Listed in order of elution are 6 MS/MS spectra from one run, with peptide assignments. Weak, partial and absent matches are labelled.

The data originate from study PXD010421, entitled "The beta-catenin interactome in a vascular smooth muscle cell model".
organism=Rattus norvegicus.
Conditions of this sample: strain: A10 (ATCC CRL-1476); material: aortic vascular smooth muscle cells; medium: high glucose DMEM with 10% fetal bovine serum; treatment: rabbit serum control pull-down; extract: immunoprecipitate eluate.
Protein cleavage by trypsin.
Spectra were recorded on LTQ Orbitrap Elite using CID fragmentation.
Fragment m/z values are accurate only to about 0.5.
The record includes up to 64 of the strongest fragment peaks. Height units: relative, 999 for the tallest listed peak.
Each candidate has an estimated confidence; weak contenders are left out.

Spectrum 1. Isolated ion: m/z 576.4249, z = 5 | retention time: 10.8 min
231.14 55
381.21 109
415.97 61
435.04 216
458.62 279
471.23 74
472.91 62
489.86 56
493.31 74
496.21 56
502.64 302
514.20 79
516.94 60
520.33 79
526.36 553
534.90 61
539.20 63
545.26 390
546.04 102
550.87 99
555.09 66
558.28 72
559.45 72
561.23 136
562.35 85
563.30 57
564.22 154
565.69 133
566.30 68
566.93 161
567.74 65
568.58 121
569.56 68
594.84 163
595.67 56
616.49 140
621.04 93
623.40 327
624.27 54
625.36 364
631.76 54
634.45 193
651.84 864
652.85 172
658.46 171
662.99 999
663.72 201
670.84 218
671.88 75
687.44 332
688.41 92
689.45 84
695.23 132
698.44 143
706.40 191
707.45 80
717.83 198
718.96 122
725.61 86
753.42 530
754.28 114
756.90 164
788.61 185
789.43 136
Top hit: TENAGDQHGGGGGGGSGAAGGGGGENYDDPHK with a calcium ion in place of two protons (+37.947 Da) (unlocalised)
P(correct): 0.90
Protein match: Heterogeneous nuclear ribonucleoprotein L (Hnrnpl, F1LQ48)
Fragment annotation: b2 at 231.14, y3 at 381.21, y4 at 496.21, y10++ at 566.30, y19+++ at 568.58, y11++ at 594.84, y12++ at 623.40, y22+++ at 625.36, y13++ at 651.84, y14++ at 687.44, b17++ at 717.83, b18++ at 753.42

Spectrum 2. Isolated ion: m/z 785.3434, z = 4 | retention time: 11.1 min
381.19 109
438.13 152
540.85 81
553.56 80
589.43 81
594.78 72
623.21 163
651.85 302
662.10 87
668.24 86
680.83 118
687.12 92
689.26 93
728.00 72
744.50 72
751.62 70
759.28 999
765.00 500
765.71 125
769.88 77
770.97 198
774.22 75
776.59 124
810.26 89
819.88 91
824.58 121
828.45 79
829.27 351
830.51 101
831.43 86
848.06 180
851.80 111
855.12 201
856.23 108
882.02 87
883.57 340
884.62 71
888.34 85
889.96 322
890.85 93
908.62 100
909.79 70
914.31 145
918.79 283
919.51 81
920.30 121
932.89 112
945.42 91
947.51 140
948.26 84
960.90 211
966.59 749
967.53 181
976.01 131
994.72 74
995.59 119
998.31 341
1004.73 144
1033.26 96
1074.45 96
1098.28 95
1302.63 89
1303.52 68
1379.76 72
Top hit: (+57.02)-LKTENAGDQHGGGGGGGSGAAGGGGGENYDDPHK
P(correct): 0.45
Competing matches: LKTENAGDQH(+57.02)GGGGGGGSGAAGGGGGENYDDPHK (prob. 0.15)
Localization is not certain.
Fragment annotation for the leading candidate: y3 at 381.19, b20+++ at 589.43, y11++ at 594.78, y12++ at 623.21, y13++ at 651.85, b13++ at 662.10, b25+++ at 689.26, y6 at 774.22, b19++ at 848.06, y19++ at 851.80, b30+++ at 882.02, b20++ at 883.57, y7 at 888.34, b21++ at 918.79, b31+++ at 920.30, b22++ or y32+++ at 947.51, b23++ at 976.01, y24++ at 994.72, b24-H2O++ at 995.59, b33+++ at 998.31, b24++ at 1004.73, b25++ at 1033.26, y9 at 1074.45, y13 at 1302.63, y13 13C at 1303.52

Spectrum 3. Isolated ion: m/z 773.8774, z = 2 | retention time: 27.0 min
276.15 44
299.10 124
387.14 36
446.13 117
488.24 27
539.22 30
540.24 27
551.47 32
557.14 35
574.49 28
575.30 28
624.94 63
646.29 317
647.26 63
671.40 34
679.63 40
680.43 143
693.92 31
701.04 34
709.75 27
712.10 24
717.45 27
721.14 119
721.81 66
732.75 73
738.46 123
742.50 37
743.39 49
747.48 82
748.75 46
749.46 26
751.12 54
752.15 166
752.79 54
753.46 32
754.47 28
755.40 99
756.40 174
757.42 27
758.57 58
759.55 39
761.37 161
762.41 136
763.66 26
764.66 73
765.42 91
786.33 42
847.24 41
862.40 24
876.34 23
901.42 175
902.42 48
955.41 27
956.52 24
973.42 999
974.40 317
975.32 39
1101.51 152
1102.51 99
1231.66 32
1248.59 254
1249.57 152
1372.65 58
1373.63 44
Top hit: (+57.02)-IQFKPDDGTTPDR
P(correct): 0.50
Fragment annotation: b2 at 299.10, y3 at 387.14, b3 at 446.13, y4 at 488.24, y11++ at 624.94, y6 at 646.29, y6 13C at 647.26, b5 at 671.40, y7-H2O at 743.39, y7 at 761.37, b6 at 786.33, y8 at 876.34, b7 at 901.42, b7 13C at 902.42, y9-H2O at 955.41, y9 at 973.42, y9 13C at 974.40, y10 at 1101.51, y10 13C at 1102.51, y11 at 1248.59, y11 13C at 1249.57, b12 at 1372.65, b12 13C at 1373.63

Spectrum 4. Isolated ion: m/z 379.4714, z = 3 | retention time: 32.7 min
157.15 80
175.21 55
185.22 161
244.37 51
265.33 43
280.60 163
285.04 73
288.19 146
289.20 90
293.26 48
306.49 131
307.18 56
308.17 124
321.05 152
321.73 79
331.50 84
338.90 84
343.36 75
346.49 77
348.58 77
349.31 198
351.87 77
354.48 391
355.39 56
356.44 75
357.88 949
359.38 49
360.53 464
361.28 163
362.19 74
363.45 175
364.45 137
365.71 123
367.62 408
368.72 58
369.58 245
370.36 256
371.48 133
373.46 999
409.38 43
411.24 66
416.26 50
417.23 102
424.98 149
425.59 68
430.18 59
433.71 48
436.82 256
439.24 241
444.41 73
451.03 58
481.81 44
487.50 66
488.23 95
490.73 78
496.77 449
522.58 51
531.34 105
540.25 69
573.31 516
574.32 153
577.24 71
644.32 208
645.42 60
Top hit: GSDFDC(+57.02)ELR + a calcium ion in place of two protons (+37.947 Da) (site open)
P(correct): 0.90
Fragment annotation: y1 at 175.21, y2 at 288.19, b6++ at 360.53, y5++ at 365.71, precursor-H2O+++ at 373.46, y3 at 417.23, b7++ at 424.98, y6++ at 439.24, y7++ at 496.77, y8++ at 540.25, y4 at 577.24

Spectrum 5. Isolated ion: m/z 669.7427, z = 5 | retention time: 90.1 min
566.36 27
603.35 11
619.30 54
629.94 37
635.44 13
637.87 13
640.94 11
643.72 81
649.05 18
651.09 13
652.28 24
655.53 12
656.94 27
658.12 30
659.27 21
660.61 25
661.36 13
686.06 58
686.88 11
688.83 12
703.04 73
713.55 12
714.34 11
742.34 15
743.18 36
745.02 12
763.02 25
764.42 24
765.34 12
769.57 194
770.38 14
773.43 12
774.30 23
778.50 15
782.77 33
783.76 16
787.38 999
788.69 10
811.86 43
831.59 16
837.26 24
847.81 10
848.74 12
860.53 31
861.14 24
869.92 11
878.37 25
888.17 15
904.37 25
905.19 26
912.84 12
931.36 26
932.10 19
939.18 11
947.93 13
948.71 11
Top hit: TVAPSTC(+57.02)SKPTC(+57.02)PPPELLGGPSVFIFPPKPK + a potassium ion in place of a proton (+37.956 Da) (site open)
P(correct): 0.40
Fragment annotation: y5 at 566.36

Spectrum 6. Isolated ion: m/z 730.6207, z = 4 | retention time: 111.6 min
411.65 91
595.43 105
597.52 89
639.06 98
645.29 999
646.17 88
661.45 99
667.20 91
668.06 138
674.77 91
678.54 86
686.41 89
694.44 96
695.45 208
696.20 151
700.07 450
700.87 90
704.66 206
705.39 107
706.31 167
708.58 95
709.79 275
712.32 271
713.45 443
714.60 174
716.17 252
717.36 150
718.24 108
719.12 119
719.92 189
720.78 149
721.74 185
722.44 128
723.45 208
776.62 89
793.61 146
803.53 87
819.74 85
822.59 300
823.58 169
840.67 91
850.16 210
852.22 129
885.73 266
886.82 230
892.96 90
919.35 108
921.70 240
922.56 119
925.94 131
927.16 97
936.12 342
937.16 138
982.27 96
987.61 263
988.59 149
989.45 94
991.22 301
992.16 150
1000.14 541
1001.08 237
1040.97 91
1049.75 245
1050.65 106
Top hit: RPLIDQVVQTALSETQDPEEVSVTVK + a calcium ion in place of two protons (+37.947 Da) (site open)
P(correct): 0.40
Fragment annotation: b5 at 595.43, b12++ at 668.06, b6 at 723.45, y14++ at 793.61, b7 at 822.59, b7 13C at 823.58, y15++ at 850.16, y16++ at 885.73, b8 at 921.70, b8 13C at 922.56, y17++ at 936.12, y9 at 987.61, y9 13C at 988.59, y18-H2O++ at 991.22, y18++ at 1000.14, b9 or y19++ at 1049.75